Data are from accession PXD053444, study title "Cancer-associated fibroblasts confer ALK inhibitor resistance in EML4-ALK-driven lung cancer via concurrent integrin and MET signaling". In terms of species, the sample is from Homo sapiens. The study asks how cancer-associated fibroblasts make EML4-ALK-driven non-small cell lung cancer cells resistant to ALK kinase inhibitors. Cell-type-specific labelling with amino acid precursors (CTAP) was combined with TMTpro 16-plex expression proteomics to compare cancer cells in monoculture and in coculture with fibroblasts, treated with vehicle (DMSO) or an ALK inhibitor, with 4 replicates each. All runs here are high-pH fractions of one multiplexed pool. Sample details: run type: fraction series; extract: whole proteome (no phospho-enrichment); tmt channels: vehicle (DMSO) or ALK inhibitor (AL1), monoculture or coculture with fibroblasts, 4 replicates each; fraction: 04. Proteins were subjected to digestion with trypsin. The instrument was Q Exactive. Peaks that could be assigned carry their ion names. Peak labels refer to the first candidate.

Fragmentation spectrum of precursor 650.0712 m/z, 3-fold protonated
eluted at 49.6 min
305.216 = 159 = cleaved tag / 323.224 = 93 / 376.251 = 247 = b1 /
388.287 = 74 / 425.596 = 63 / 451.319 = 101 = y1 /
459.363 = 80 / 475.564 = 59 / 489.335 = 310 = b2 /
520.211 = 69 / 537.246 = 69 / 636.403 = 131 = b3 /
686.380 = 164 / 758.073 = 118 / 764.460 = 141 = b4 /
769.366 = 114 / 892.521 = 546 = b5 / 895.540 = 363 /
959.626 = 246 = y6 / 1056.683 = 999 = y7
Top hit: (tmtpro)-AIFQQPPVGVRK(tmtpro)
Confidence: high, 99%
Precursor error: +0.1 ppm
Share of listed intensity explained: 69%
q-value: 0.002
Source protein: ATP-dependent RNA helicase DHX30 (DHX30, Q7L2E3)
Taxon: Homo sapiens